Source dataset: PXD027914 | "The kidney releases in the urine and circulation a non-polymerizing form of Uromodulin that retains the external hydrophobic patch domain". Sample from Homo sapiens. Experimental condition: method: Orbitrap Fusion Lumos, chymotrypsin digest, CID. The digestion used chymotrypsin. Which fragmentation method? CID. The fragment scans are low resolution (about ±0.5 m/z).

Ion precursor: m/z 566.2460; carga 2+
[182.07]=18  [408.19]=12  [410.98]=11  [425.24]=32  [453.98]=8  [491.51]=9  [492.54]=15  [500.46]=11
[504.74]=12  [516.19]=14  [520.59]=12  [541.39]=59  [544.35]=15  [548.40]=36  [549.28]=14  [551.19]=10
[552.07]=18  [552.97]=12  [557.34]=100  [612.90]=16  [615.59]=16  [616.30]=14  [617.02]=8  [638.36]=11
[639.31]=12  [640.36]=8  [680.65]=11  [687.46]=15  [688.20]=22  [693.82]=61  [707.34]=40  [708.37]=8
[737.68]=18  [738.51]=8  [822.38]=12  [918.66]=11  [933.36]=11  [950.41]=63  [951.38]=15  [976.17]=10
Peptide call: VVETDYDQY, probability 99%
Explained intensity: 40%
Bond coverage: 5 of 8
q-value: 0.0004
Protein: Prostaglandin-H2 D-isomerase (PTGDS, P41222)
Protein positions: 120-128
Termini: one end was not made by the enzyme
Residues whose order the peaks leave open: E3-D5
Assigned peaks:
y1	182.07
y3-NH3	408.19
y3	425.24
b5	544.35
precursor-H2O++	557.34
b6	707.34
b6 iso1	708.37
b7	822.38
y7	933.36
b8	950.41
b8 iso1	951.38